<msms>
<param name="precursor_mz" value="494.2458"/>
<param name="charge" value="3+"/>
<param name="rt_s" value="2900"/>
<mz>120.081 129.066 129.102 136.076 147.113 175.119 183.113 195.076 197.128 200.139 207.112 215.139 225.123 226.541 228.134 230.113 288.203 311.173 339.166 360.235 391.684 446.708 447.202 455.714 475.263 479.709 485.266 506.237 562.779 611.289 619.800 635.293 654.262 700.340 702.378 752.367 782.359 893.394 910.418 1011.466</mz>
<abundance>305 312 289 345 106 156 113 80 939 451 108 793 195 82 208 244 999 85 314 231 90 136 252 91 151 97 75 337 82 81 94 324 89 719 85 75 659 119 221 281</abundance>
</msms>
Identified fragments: 147.113 y1+, 360.235 y3+, 475.263 y4+, 635.293 y5+, 782.359 y6+, 391.684 y6++, 910.418 y7+, 455.714 y7++, 1011.466 y8+, 506.237 y8++, 562.779 y9++, 619.800 y10++, 129.102 y1-H2O+, 893.394 y7-NH3+, 446.708 y7-H2O++, 447.202 y7-NH3++, 611.289 y10-NH3++, 225.123 b2-H2O+, 339.166 b3-H2O+, 215.139 a2+, 200.139 internal-IN-CO, 228.134 internal-IN, 230.113 internal-TQ, 120.081 Imm-F
Sequences that fit:
1. EINLTQFC[+57.0215]DGRK, secure, 99%
Molecular formula: C62H101N19O21S
Theoretical neutral mass: 1479.7140 Da
Precursor error: +1.1 ppm
Bond coverage: 9 of 11
Protein match: Alpha-mannosidase (Ferpe_1013, H9UC79)
Residues: 97-108
Neutral mass: 1479.716 Da
Order not shown by the fragments: E1-I2, G10-R11

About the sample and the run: Sample from Fervidobacterium pennivorans DSM 9078. The sample: strain: DSM 9078; genome: CP003260. The peptides result from digestion with trypsin. These spectra were measured on Orbitrap Exploris 480.